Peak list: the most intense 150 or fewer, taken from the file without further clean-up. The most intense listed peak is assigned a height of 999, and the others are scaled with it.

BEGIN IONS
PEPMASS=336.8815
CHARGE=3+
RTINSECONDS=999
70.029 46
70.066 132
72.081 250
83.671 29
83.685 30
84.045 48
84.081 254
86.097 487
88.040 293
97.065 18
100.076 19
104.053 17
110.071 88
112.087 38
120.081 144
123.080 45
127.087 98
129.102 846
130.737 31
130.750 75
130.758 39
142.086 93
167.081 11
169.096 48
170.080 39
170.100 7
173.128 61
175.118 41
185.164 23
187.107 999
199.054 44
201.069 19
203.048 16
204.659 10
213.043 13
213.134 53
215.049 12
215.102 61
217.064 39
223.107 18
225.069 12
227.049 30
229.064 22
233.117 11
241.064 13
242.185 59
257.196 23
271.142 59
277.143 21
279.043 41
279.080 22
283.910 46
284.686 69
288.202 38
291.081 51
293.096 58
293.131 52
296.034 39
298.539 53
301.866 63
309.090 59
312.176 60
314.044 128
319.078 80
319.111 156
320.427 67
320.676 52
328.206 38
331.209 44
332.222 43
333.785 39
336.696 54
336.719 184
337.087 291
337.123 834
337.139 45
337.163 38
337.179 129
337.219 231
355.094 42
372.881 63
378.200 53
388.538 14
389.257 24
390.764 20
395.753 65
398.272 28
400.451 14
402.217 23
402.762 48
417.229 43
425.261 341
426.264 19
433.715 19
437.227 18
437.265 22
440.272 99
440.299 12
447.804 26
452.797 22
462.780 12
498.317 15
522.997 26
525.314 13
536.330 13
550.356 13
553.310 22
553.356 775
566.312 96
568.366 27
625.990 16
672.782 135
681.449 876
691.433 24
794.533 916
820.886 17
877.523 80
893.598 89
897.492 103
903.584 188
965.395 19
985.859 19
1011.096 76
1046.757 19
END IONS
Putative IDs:
* DVIKKHRI (99%)
Molecular formula: C45H81N15O11
Theoretical neutral mass: 1007.6240 Da
Error: -1.3 ppm
Matched intensity: 46%
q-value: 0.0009
Source protein: DNA-directed RNA polymerase III subunit RPC1 (POLR3A, O14802)
Fragment annotation:
imm. V 72.081
imm. K-NH3 84.081
imm. L/I 86.097
a1 88.040
imm. H 110.071
imm. R-NH3 112.087
a2 187.107
y3²⁺ 213.134
b2 215.102
internal IK 242.185
internal KK 257.196
y2 288.202
y7³⁺ 298.539
p-NH3³⁺ 331.209
y6-NH3²⁺ 389.257
y3 425.261
y3 iso1 426.264
y4-NH3 536.330
internal KKHR 550.356
y4 553.356
y5 681.449
y6 794.533
y7 893.598

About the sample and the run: The sample under study is from Homo sapiens. About 98 million thawed leukemic blasts were snap-frozen. MHC class I peptides were immunopurified and analysed by label-free LC-MS/MS on a Q Exactive HF, mostly in two technical replicates per sample. Experimental condition: material: leukemic blasts; clinical group: acute myeloid leukemia; extract: MHC class I peptides. Proteolytic digestion was not part of the sample preparation. Run on Q Exactive HF.